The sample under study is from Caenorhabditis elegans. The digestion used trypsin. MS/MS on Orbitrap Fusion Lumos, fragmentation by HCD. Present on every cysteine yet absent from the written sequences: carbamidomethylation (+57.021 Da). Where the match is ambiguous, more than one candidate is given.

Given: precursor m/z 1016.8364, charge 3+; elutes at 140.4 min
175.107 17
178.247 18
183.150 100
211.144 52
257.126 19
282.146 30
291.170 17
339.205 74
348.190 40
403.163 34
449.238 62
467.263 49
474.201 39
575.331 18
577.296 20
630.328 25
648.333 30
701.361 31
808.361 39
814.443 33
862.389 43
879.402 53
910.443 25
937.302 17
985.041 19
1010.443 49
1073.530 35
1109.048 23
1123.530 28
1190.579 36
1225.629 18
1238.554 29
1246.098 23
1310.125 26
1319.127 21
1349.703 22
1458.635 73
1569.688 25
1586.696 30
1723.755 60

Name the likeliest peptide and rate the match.
TTPIQQYALPLVHQGYDIMACAQTGSGK, secure

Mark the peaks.
int. PI-CO 183.150; int. PIQ 339.205; y14 1458.635; y5 449.238; y16 1723.755; y9 879.402; int. PI 211.144; int. PIQQ 467.263; y10 1010.443; y16²⁺ 862.389; y4 348.190; y8 808.361; y22²⁺ 1190.579; y20²⁺ 1073.530; int. PIQQYA 701.361; y15 1586.696; b3-H2O 282.146; y7 648.333; y12 1238.554; y11 1123.530; y24-NH3²⁺ 1310.125; y7-H2O 630.328; y15-NH3 1569.688; y23-NH3²⁺ 1246.098; y21²⁺ 1109.048; y6 577.296; int. QQ 257.126; int. PLVHQ 575.331; a2 175.107; y3 291.170

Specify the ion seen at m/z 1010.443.
The peak at m/z 1010.443 is the ion y10, which here means the last 10 residues (MACAQTGSGK), charge 1+.

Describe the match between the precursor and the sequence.
The expected m/z is 1016.8354, making the error +0.9 ppm.

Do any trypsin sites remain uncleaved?
Missed cleavages: none.